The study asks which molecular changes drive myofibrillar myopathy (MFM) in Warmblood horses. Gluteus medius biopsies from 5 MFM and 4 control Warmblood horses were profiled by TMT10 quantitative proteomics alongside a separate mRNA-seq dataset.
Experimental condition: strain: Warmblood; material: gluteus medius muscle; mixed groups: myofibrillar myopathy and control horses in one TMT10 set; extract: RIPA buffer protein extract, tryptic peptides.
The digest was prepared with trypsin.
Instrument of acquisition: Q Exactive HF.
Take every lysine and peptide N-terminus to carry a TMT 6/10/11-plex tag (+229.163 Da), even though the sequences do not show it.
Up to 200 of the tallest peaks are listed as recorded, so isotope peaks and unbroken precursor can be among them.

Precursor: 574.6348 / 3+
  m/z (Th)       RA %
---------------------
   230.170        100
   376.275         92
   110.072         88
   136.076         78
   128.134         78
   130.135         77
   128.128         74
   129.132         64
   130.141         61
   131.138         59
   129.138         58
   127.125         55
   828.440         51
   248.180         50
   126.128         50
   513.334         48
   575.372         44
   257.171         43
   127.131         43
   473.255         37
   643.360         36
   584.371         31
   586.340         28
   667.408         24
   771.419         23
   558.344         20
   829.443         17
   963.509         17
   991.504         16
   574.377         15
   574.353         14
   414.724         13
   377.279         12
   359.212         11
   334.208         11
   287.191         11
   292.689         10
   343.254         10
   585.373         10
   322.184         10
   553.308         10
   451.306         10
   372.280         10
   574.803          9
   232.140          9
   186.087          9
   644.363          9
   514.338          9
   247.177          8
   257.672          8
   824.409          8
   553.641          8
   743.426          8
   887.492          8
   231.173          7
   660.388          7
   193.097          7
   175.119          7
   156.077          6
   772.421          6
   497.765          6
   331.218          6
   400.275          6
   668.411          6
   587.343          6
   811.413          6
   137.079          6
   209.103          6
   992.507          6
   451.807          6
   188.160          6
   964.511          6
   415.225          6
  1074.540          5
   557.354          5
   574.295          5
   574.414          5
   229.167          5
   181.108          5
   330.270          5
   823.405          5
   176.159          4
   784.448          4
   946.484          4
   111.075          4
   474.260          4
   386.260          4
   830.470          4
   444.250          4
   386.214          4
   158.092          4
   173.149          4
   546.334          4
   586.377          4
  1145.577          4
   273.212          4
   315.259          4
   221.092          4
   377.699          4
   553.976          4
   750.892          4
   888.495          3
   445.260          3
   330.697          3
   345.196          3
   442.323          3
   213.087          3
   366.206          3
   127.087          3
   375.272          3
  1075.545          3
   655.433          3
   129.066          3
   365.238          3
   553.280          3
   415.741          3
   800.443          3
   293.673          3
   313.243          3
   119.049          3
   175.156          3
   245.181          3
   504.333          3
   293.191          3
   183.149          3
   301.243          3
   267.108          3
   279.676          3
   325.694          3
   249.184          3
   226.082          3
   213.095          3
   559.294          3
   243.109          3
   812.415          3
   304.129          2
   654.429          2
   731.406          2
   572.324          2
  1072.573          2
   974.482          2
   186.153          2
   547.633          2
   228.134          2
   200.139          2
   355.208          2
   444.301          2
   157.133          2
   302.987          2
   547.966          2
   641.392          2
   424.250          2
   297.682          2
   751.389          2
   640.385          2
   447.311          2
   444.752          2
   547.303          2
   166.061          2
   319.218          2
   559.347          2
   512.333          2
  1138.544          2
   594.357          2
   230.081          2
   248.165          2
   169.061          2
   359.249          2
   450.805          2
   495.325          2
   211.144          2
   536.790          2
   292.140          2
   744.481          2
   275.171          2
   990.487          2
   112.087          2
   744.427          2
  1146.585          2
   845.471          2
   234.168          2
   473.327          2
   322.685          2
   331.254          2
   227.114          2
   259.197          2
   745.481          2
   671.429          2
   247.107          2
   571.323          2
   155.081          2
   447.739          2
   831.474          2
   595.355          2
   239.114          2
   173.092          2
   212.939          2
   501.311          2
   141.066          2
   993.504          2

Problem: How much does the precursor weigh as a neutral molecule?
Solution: 1720.883 Da, where the mass equals 3 times (m/z − 1.00728).

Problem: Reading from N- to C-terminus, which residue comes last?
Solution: Lysine, symbol K.

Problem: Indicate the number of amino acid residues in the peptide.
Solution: 11 residues.

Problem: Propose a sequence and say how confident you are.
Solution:
1. ENLGQGYM(ox)AHK (prob. 99%)

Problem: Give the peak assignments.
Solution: 110.072 = immonium H, 111.075 = immonium H iso1, 126.128 = tag reporter, 127.125 = tag reporter, 127.131 = tag reporter, 128.128 = tag reporter, 128.134 = tag reporter, 129.132 = tag reporter, 129.138 = tag reporter, 130.135 = tag reporter, 130.141 = tag reporter, 131.138 = tag reporter, 136.076 = immonium Y, 137.079 = immonium Y iso1, 158.092 = internal GQ-CO, 181.108 = internal AH-CO, 186.087 = internal GQ, 193.097 = internal GY-CO, 200.139 = internal NL-CO, 209.103 = internal AH, 221.092 = internal GY, 228.134 = internal NL, 230.170 = cleaved tag, 231.173 = cleaved tag iso1, 243.109 = internal GQG, 257.171 = y2²⁺, 257.672 = y2²⁺ iso1, 292.689 = y3²⁺, 293.191 = y3²⁺ iso1, 331.218 = a1, 334.208 = y4-CH4SO²⁺, 359.212 = b1, 359.249 = y1-NH3, 366.206 = y4²⁺, 376.275 = y1, 377.279 = y1 iso1, 415.741 = y5-CH4SO²⁺, 445.260 = a2, 447.739 = y5²⁺, 473.255 = b2, 474.260 = b2 iso1, 495.325 = y2-H2O, 513.334 = y2, 514.338 = y2 iso1, 553.308 = p-CH4SO³⁺, 553.641 = p-CH4SO³⁺ iso1, 553.976 = p-CH4SO³⁺ iso2, 558.344 = a3, 559.347 = a3 iso1, 584.371 = y3, 585.373 = y3 iso1, 586.340 = b3, 586.377 = y3 iso2, 587.343 = b3 iso1, 643.360 = b4, 644.363 = b4 iso1, 667.408 = y4-CH4SO, 668.411 = y4-CH4SO iso1, 731.406 = y4, 743.426 = a5, 744.427 = a5 iso1, 771.419 = b5, 772.421 = b5 iso1, 800.443 = a6, 811.413 = b6-NH3, 812.415 = b6-NH3 iso1, 828.440 = b6, 829.443 = b6 iso1, 830.470 = y5-CH4SO, 831.474 = y5-CH4SO iso1, 887.492 = y6-CH4SO, 888.495 = y6-CH4SO iso1, 963.509 = a7, 964.511 = a7 iso1, 974.482 = b7-NH3, 991.504 = b7, 992.507 = b7 iso1, 993.504 = b7 iso2, 1072.573 = y8-CH4SO, 1074.540 = b8-CH4SO, 1075.545 = b8-CH4SO iso1, 1138.544 = b8, 1145.577 = b9-CH4SO, 1146.585 = b9-CH4SO iso1

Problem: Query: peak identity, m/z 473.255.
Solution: m/z 473.255 = b2; the first 2 residues (EN), charge 1+.